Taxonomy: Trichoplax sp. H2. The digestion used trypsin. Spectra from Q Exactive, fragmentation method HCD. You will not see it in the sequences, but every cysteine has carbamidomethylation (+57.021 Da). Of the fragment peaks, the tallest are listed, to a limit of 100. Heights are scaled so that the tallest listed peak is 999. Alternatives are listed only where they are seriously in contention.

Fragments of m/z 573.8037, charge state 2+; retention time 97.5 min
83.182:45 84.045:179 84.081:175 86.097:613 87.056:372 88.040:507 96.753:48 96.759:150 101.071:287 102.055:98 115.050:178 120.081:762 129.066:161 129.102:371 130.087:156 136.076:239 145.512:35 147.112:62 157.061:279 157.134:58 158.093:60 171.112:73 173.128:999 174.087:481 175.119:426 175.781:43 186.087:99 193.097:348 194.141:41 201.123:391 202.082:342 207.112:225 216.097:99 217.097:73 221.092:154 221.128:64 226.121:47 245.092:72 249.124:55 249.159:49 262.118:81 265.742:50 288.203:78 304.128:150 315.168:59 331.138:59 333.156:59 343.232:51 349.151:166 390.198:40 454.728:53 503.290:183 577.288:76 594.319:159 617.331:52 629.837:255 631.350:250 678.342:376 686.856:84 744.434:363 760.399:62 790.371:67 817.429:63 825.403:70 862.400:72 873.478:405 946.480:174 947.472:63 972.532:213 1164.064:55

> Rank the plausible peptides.
TVESLNLENK (confidence 0.99)

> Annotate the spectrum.
- y(1), 147.112
- y(3), 390.198
- y(4), 503.290
- y(5), 617.331
- y(7), 817.429
- y(8), 946.480
- b(2), 201.123
- y(1)-H2O, 129.102
- y(1)-NH3, 130.087
- a(2), 173.128
- int SLN, 315.168
- immonium E-H2O, 84.045
- immonium K-NH3, 84.081
- immonium L/I, 86.097
- immonium N, 87.056
- immonium E, 102.055

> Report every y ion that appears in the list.
y1, y3, y4, y5, y7 and y8.

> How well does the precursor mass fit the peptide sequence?
Calc. m/z 573.8037, error 0.0 ppm.

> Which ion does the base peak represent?
m/z 173.128 represents a(2), namely the first 2 residues (TV), charge 1+, minus CO.

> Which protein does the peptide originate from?
Uncharacterized protein (TRIADDRAFT_54423, B3RRZ8, Trichoplax adhaerens), residues 884 to 893; it is shared, with other genes numbering 1.